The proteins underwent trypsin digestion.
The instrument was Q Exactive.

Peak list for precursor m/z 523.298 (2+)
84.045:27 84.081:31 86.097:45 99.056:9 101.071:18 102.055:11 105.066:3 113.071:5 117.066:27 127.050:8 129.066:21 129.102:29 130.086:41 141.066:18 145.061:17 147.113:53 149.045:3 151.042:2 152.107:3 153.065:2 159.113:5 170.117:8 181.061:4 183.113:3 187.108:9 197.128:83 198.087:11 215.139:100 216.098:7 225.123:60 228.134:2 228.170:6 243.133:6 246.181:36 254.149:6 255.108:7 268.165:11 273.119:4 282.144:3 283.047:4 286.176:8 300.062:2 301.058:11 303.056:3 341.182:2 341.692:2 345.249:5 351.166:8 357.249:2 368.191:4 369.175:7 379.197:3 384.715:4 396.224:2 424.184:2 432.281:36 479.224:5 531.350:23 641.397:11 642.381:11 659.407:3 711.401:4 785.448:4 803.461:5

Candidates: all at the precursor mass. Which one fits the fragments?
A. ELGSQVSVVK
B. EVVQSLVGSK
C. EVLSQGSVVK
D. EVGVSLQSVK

A, sequence ELGSQVSVVK. b and y ion matches: 8 for A, 1 for B, 4 for C and 2 for D.

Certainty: 99%
Marked peaks:
215.139 a2
225.123 b2-H2O
147.113 y1
86.097 imm L/I
130.086 y1-NH3
246.181 y2
432.281 y4
84.081 imm K-NH3
129.102 y1-H2O
117.066 internal-GS-CO
84.045 imm E-H2O
531.350 y5
101.071 imm Q
145.061 internal-GS
641.397 y6-H2O
102.055 a1
268.165 internal-VSV-H2O
642.381 y6-NH3
198.087 internal-SQ-H2O
187.108 internal-VS
286.176 internal-VSV
127.050 internal-GS-H2O
255.108 internal-GSQ-H2O
216.098 internal-SQ
369.175 b4-H2O
228.170 y2-H2O
243.133 b2
345.249 y3
803.461 y8
159.113 internal-VS-CO
273.119 internal-GSQ
785.448 y8-H2O
282.144 b3-H2O
659.407 y6
228.134 internal-QV